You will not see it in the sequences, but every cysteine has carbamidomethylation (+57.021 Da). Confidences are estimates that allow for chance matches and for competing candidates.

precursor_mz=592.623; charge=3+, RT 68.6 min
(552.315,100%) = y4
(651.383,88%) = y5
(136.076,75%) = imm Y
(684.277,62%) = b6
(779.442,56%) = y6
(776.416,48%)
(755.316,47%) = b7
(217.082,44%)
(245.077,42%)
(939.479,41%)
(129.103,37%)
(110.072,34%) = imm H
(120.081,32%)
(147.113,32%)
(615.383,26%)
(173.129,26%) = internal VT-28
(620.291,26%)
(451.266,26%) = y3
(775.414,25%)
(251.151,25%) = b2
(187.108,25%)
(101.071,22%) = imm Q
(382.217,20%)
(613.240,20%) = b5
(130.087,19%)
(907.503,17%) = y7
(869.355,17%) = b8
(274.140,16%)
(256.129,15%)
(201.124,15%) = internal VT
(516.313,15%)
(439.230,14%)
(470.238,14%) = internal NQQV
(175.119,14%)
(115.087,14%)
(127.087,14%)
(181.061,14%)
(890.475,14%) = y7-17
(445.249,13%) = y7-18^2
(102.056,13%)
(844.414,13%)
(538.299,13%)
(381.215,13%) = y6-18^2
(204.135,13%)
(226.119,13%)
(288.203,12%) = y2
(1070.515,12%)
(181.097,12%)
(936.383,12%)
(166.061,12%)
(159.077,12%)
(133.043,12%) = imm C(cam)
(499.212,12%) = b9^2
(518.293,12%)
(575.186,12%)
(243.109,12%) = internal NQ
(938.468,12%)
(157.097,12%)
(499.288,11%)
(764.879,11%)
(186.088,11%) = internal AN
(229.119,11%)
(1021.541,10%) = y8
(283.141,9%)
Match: IHSDCAANQQVTYRI
Probability correct: 99%
Other possibilities: nothing close
PTMs: only the fixed ones
Molecular formula: C74H118N24O25S
Neutral mass: 1774.847 Da
Stretches of unproven order: I1-H2, S3-C5, R14-I15

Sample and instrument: The sample was obtained from Homo sapiens. The sample: material: stimulated saliva; extract: LysC and trypsin digest; method: nano-LC C18 reversed phase, Q Exactive HF, top12 DDA HCD. Note that fragmentation was by HCD.